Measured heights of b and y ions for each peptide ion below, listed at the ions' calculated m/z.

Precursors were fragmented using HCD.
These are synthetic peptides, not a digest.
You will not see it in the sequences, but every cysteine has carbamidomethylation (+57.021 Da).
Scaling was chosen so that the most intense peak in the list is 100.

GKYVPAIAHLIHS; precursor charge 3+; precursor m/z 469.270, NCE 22
106.050   2 (y1)
186.124   8 (b2)
235.142   3 (y4(2+))
243.109   1 (y2)
273.158   1 (b5(2+))
303.672   2 (y5(2+))
308.676   1 (b6(2+))
339.190   1 (y6(2+))
349.187   2 (b3)
356.193   1 (y3)
365.218   1 (b7(2+))
395.732   1 (y7(2+))
400.737   1 (b8(2+))
448.255   3 (b4)
469.266   100 (b9(2+))
469.277   100 (y4)
479.777   29 (y9(2+))
525.808   1 (b10(2+))
529.311   6 (y10(2+))
582.350   2 (b11(2+))
606.336   2 (y5)
610.843   12 (y11(2+))
616.345   2 (b6)
650.880   1 (b12(2+))
677.373   2 (y6)
729.429   1 (b7)
790.457   1 (y7)
800.466   1 (b8)
861.494   1 (y8)
958.547   3 (y9)

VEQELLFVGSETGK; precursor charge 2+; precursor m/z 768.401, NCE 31
147.113   11 (y1)
204.134   10 (y2)
229.118   31 (b2)
305.182   20 (y3)
357.177   25 (b3)
434.225   8 (y4)
486.219   24 (b4)
521.257   12 (y5)
578.278   81 (y6)
599.304   17 (b5)
677.346   55 (y7)
712.388   8 (b6)
824.415   100 (y8)
859.456   6 (b7)
937.499   78 (y9)
1050.583   34 (y10)
1179.626   27 (y11)
1307.684   13 (y12)

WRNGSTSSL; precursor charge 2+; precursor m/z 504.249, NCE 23
132.102   46 (y1)
219.134   93 (y2)
306.166   14 (y3)
343.188   9 (b2)
395.186   8 (b7(2+))
438.702   30 (b8(2+))
601.284   15 (b5)
665.310   7 (y7)
702.332   50 (b6)
789.364   100 (b7)
821.411   8 (y8)
876.396   82 (b8)

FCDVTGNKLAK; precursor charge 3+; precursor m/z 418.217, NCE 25
147.113   21 (y1)
218.150   15 (y2)
230.168   1 (y4(2+))
287.190   3 (y5(2+))
308.106   24 (b2)
315.700   7 (y6(2+))
331.234   11 (y3)
366.224   33 (y7(2+))
415.758   19 (y8(2+))
423.133   16 (b3)
459.329   5 (y4)
461.708   1 (b8(2+))
473.272   72 (y9(2+))
518.250   1 (b9(2+))
522.202   6 (b4)
553.287   100 (y10(2+))
573.372   4 (y5)
623.249   1 (b5)
630.393   19 (y6)
680.271   1 (b6)
731.441   30 (y7)
794.314   1 (b7)
830.509   7 (y8)
922.409   1 (b8)
945.536   2 (y9)
1035.493   1 (b9)

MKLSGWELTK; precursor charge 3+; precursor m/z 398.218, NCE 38
147.113   88 (y1)
248.160   100 (y2)
260.143   11 (b2)
361.245   35 (y3)
373.227   7 (b3)
460.259   2 (b4)
490.287   30 (y4)
517.280   4 (b5)
676.366   2 (y5)
703.360   3 (b6)
733.388   2 (y6)
820.420   7 (y7)
933.504   2 (y8)

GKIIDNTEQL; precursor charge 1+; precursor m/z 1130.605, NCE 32
186.124   67 (b2)
260.160   22 (y2)
299.208   68 (b3)
412.292   56 (b4)
527.319   100 (b5)
641.362   15 (b6)
742.409   34 (b7)
832.405   12 (y7)
871.452   53 (b8)
999.511   58 (b9)

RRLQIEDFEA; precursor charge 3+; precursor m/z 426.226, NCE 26
219.098   1 (y2)
277.680   1 (b4(2+))
334.222   1 (b5(2+))
398.743   4 (b6(2+))
426.294   3 (b3)
456.257   100 (b7(2+))
529.791   43 (b8(2+))
594.312   56 (b9(2+))

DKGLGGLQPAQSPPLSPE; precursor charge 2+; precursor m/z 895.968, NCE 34
148.060   3 (y1)
244.129   2 (b2)
245.113   100 (y2)
301.151   1 (b3)
332.145   21 (y3)
414.235   2 (b4)
433.740   1 (b9(2+))
445.229   1 (y4)
471.256   1 (b5)
528.278   1 (b6)
533.288   1 (b11(2+))
542.282   4 (y5)
576.804   1 (b12(2+))
625.330   2 (b13(2+))
639.335   31 (y6)
641.362   5 (b7)
673.857   1 (b14(2+))
726.367   2 (y7)
730.399   1 (b15(2+))
769.420   13 (b8)
773.915   1 (b16(2+))
822.441   1 (b17(2+))
838.454   1 (y17(2+))
854.425   1 (y8)
866.473   1 (b9)
937.510   2 (b10)
1022.515   2 (y10)
1065.569   3 (b11)
1152.601   6 (b12)
1249.654   1 (b13)

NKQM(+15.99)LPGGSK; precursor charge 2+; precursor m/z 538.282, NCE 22
147.113   24 (y1)
243.145   49 (b2)
371.204   15 (b3)
445.241   47 (y5)
481.260   54 (y9(2+))
558.325   16 (y6)
631.323   37 (b5)
705.360   34 (y7)
833.419   100 (y8)

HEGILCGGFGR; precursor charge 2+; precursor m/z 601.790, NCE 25
267.109   69 (b2)
324.130   3 (b3)
437.214   26 (b4)
493.252   11 (y5)
533.261   4 (y10(2+))
550.298   10 (b5)
653.282   19 (y6)
710.329   3 (b6)
766.366   36 (y7)
879.451   4 (y8)
936.472   100 (y9)
1028.462   2 (b10)
1065.515   40 (y10)

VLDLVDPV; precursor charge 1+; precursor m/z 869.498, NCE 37
213.160   25 (b2)
215.139   27 (y2)
328.187   100 (b3)
330.166   5 (y3)
441.271   5 (b4)

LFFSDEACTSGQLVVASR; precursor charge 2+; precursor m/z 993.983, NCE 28
175.119   13 (y1)
261.160   57 (b2)
262.151   34 (y2)
333.188   88 (y3)
408.228   16 (b3)
432.257   92 (y4)
495.260   6 (b4)
531.325   38 (y5)
610.287   11 (b5)
644.409   25 (y6)
739.330   12 (b6)
772.468   11 (y7)
790.373   2 (y15(2+))
810.367   16 (b7)
829.489   50 (y8)
863.907   18 (y16(2+))
916.521   63 (y9)
970.398   9 (b8)
1017.569   75 (y10)
1071.445   4 (b9)
1177.599   100 (y11)
1215.499   2 (b11)
1248.636   68 (y12)
1343.557   6 (b12)
1377.679   25 (y13)
1456.641   6 (b13)
1492.706   20 (y14)
1555.710   4 (b14)
1579.738   22 (y15)
1726.807   5 (y16)

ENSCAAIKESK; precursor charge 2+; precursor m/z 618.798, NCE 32
147.113   45 (y1)
234.145   100 (y2)
244.093   40 (b2)
363.187   43 (y3)
453.739   26 (y8(2+))
491.282   82 (y4)
497.255   48 (y9(2+))
554.277   24 (y10(2+))
604.366   54 (y5)
675.404   76 (y6)
746.441   76 (y7)
906.471   46 (y8)
993.503   57 (y9)
1003.451   18 (b9)
1090.483   18 (b10)

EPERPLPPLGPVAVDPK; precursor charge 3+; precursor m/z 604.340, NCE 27
147.113   5 (y1)
227.103   1 (b2)
244.166   100 (y2)
359.193   5 (y3)
361.695   2 (b6(2+))
363.213   21 (y7(2+))
391.724   10 (y8(2+))
410.222   27 (b7(2+))
458.261   6 (y4)
458.748   11 (b8(2+))
496.792   3 (y10(2+))
515.290   5 (b9(2+))
529.298   21 (y5)
543.801   8 (b10(2+))
545.319   41 (y11(2+))
592.327   3 (b11(2+))
609.299   2 (b5)
628.366   13 (y6)
641.861   2 (b12(2+))
677.380   5 (b13(2+))
722.383   27 (b6)
725.419   41 (y7)
726.914   1 (b14(2+))
728.438   1 (y14(2+))
782.441   71 (y8)
784.428   3 (b15(2+))
819.436   2 (b7)
895.525   19 (y9)
992.578   33 (y10)
1029.573   12 (b9)
1086.594   10 (b10)
1089.630   8 (y11)